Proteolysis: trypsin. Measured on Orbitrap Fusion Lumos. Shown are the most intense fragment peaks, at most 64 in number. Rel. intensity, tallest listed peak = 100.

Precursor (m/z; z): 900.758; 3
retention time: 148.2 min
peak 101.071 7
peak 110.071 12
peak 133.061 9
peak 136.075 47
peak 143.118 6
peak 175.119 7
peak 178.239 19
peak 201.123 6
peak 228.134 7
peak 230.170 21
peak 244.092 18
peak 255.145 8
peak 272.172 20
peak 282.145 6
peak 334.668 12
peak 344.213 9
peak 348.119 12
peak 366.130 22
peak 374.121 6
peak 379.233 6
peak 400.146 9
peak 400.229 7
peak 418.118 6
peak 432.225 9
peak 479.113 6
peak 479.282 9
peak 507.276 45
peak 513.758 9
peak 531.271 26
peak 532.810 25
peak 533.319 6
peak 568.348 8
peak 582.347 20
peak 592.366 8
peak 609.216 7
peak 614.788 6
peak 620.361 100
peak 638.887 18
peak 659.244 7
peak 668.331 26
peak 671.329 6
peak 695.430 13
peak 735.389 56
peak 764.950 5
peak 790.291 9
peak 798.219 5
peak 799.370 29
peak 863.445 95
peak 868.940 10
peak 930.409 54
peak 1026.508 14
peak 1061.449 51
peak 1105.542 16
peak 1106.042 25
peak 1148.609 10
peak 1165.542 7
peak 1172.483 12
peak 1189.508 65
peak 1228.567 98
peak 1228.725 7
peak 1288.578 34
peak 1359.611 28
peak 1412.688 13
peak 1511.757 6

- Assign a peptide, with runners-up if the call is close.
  {"[TMT6plex]-NYIN[Deamidated]QYSDIAVQMMMHMQPR": "firm, 99%"}

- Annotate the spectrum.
  101.071 = imm. Q | 110.071 = imm. H | 136.075 = imm. Y | 175.119 = y1 | 228.134 = int. VQ | 230.170 = cleaved tag | 244.092 = int. N[Deamidated]Q | 255.145 = y2-NH3 | 272.172 = y2 | 334.668 = y5²⁺ | 344.213 = b1 | 348.119 = int. YSD-H2O | 366.130 = int. YSD | 400.146 = int. MMH | 400.229 = y3 | 479.282 = a2 | 507.276 = b2 | 531.271 = y4 | 592.366 = a3 | 620.361 = b3 | 668.331 = y5 | 735.389 = b4 | 799.370 = y6 | 863.445 = b5 | 930.409 = y7 | 1026.508 = b6 | 1061.449 = y8 | 1172.483 = y9-NH3 | 1189.508 = y9 | 1228.567 = b8 | 1288.578 = y10 | 1359.611 = y11 | 1412.688 = b10 | 1511.757 = b11